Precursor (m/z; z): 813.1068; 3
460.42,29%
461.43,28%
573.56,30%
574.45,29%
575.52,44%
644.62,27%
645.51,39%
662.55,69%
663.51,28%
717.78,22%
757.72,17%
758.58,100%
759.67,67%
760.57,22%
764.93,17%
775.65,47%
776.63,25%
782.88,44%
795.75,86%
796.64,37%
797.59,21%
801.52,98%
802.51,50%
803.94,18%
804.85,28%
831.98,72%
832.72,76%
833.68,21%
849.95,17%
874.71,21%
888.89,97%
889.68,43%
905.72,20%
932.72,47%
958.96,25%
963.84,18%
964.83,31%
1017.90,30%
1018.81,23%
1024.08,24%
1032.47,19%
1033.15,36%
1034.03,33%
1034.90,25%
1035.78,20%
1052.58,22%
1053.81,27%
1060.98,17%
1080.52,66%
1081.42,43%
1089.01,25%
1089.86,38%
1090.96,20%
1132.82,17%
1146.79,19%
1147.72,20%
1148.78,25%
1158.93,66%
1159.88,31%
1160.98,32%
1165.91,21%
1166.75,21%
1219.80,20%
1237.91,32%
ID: LPTYVALPFGVFEEVLSNSINK 0.90
Mods: none; Intensity explained: 32%; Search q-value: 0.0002; Source protein: Uncharacterized protein (SELMODRAFT_233951, D8SG17); Species: Selaginella moellendorffii; Order not shown by the fragments: L1-A6, P8-V11, S19-K22
Marked peaks: 758.58 b7, 888.89 b16++, 831.98 b15++, 662.55 y6, 1158.93 b11, 775.65 y7, 782.88 b14++, 575.52 y5, 645.51 b6, 1159.88 b11 M+1, 461.43 y4, 663.51 y6 M+1, 776.63 y7 M+1, 874.71 y8, 1132.82 y10

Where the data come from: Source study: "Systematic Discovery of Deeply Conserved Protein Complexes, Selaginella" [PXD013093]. Source species: Selaginella moellendorffii. Sample details: run type: fraction series; material: green tissue; extract: native protein extract, size exclusion chromatography; fraction: SEC fraction 20. Proteolysis: trypsin. Measurements were performed with Orbitrap Fusion Lumos as the instrument. The fragment scans are low resolution (about ±0.5 m/z).